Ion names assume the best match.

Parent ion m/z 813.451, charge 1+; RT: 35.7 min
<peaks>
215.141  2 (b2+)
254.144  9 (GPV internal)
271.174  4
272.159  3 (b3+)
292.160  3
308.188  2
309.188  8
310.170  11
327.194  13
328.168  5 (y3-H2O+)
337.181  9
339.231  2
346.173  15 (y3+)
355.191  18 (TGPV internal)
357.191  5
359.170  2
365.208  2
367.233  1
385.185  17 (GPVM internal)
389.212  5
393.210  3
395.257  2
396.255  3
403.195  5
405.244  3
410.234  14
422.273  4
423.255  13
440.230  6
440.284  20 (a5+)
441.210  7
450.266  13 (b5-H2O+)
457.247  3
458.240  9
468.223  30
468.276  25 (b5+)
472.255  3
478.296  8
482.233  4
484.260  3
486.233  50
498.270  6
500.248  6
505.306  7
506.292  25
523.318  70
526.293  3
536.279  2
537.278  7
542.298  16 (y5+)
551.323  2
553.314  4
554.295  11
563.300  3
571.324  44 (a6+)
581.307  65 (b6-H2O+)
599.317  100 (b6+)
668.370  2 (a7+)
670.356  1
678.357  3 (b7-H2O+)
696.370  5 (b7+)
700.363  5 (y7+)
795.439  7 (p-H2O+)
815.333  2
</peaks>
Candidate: LTGPVMPV
Confidence: 99%
PTMs: none
Theoretical neutral mass: 812.4466 Da
Protein: Large ribosomal subunit protein eL13 (RPL13, P26373)
Protein's organism: Homo sapiens
Precursor neutral mass: 812.444 Da

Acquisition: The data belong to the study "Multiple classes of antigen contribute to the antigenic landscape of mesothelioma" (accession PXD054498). Sample origin: Homo sapiens. Recorded for this sample: material: pleural effusion cells; clinical group: epithelioid malignant pleural mesothelioma; extract: HLA class I peptides (W6/32 immunoprecipitation). These are peptides measured without any protease digest. Measurements were performed with Bruker Daltonics timsTOF series as the instrument.